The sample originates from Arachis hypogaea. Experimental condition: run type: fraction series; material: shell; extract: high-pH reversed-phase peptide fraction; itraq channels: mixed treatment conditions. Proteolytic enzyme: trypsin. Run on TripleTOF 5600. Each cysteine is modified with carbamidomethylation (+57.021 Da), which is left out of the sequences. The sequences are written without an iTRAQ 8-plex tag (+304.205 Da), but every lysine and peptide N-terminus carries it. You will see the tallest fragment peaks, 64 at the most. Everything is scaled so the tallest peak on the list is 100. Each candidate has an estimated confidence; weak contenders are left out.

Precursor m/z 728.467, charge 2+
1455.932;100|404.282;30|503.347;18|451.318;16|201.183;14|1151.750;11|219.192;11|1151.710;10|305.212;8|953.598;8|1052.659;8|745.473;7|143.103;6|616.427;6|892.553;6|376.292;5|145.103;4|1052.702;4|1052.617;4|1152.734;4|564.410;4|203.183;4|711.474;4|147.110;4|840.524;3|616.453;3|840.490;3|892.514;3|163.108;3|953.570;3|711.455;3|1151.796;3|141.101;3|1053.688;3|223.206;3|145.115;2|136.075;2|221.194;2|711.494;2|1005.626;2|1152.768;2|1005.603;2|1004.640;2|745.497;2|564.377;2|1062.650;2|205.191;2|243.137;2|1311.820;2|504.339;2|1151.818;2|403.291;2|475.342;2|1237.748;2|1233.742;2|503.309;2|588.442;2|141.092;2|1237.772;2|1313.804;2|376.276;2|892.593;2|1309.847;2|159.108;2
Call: VVIEFIK
Posterior probability: 0.50
Other contenders: VVIEFLK [0.50]
Peak identities (best match): 1455.932 [prec] | 404.282 [b1] | 503.347 [b2] | 451.318 [y1] | 305.212 [whole tag] | 953.598 [y5] | 1052.659 [y6] | 745.473 [b4] | 616.427 [b3] | 892.553 [b5] | 376.292 [a1] | 564.410 [y2] | 711.474 [y3] | 840.524 [y4] | 1005.626 [b6] | 588.442 [a3]